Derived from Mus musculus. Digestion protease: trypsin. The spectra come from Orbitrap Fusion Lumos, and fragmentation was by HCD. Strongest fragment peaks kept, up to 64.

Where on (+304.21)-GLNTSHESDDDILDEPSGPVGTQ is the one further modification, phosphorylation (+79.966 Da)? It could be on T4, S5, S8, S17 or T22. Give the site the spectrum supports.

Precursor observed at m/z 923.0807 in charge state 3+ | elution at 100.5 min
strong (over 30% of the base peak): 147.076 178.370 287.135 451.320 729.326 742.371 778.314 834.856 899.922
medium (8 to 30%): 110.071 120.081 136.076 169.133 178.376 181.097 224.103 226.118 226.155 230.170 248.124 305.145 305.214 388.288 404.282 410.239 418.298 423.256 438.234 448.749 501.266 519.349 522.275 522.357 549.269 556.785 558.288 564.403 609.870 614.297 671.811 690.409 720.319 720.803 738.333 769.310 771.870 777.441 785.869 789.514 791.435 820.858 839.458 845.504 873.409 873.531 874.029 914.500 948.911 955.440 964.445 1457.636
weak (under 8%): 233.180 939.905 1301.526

Localized to S8: (+304.21)-GLNTSHES(+79.97)DDDILDEPSGPVGTQ. Checked against b7^2 at 522.275, b5 at 777.441 and b6 at 914.500: S8 fits, no fit for S5. b7^2 at 522.275, b5 at 777.441 and b6 at 914.500: consistent with S8, not with T4. The assignment to S8 agrees with y8 at 742.371, b11^2 at 778.314 and b12^2 at 834.856, while the assignment to S17 does not.

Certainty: 98%
Fragment matches: 778.314 [b11^2] | 729.326 [b11-98^2] | 899.922 [b14-98^2] | 147.076 [y1] | 287.135 [y3-18] | 834.856 [b12^2] | 742.371 [y8] | 522.275 [b7^2] | 777.441 [b5] | 671.811 [b10-98^2] | 785.869 [b12-98^2] | 305.214 [cleaved tag] | 556.785 [b8-98^2] | 914.500 [b6] | 948.911 [b14^2] | 964.445 [b15-98^2] | 501.266 [y5] | 690.409 [b4] | 769.310 [b11-18^2] | 558.288 [y6] | 720.803 [b10^2] | 248.124 [y2] | 110.071 [immonium H] | 1457.636 [b11-98] | 438.234 [internal PSGPV] | 614.297 [b9-98^2] | 305.145 [y3] | 448.749 [b6-18^2] | 939.905 [b14-18^2]